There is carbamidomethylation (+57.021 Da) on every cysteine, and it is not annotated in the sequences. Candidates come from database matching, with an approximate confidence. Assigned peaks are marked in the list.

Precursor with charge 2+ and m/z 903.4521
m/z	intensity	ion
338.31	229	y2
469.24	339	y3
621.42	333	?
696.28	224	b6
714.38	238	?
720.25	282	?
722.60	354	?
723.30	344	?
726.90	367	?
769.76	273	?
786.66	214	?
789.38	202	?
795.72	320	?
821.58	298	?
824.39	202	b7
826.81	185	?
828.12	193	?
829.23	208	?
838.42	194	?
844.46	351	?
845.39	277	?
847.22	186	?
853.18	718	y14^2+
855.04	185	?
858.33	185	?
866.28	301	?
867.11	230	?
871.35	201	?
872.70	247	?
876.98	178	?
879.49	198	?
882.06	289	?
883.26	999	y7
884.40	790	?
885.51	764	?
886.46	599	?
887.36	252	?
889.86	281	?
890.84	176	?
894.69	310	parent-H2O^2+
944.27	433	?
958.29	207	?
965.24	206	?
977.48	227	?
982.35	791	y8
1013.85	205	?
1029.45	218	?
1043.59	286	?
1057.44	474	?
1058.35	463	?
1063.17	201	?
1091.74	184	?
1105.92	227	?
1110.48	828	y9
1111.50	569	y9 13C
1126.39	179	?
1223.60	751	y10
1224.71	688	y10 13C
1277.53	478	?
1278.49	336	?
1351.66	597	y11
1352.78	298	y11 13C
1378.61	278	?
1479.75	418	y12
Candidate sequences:
- TPQQQLQVNNSVMYR (99%)
Modifications: none
Formula: C76H124N24O25S
Calculated monoisotopic mass: 1804.8890 Da
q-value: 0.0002
Protein: Tyrosinase copper-binding domain-containing protein (KP509_24G040700, A0A8T2RX05)
Location: 202-216
Protein's organism: Ceratopteris richardii
Neutral mass: 1804.890 Da
Residues whose order the peaks leave open: P2-Q3, N9-V12, Y14-R15

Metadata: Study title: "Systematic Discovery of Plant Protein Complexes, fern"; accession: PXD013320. Sample species: Ceratopteris richardii. Experimental condition: run type: fraction series; material: frond extract; extract: native extract, size exclusion chromatography. The proteins had been digested by trypsin. Mass spectrometer used: Orbitrap Fusion. Expect fragment mass errors of up to 0.5 m/z.